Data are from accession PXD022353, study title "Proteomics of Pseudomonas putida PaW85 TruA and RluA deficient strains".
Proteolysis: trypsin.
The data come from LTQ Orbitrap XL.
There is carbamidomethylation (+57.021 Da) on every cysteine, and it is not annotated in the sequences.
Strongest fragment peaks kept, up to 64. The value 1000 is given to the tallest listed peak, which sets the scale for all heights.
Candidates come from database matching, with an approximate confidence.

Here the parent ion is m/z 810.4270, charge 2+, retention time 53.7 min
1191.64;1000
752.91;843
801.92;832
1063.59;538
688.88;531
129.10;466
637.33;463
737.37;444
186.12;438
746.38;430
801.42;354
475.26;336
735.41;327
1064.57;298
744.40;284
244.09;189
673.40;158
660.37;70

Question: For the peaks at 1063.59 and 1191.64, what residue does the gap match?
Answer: Subtraction gives 128.05, which matches the residue mass of glutamine (Q) (128.06).

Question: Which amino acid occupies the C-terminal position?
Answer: Lysine [K].

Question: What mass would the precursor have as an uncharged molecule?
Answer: 1618.839 Da [(m/z − 1.00728) × 2].

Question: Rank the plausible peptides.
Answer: DQGKQTQVFIRGDK [0.99]

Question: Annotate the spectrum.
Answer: 1191.64 -> y10, 752.91 -> y13++, 801.92 -> precursor-NH3++, 1063.59 -> y9, 688.88 -> y12++, 129.10 -> y1-H2O, 737.37 -> b13++, 186.12 -> internal GK, 801.42 -> precursor-H2O++, 475.26 -> y4, 735.41 -> y6, 744.40 -> y13-NH3++, 244.09 -> b2, 660.37 -> y11++

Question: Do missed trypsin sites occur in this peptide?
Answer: Missed sites: 2, after K4 and R11.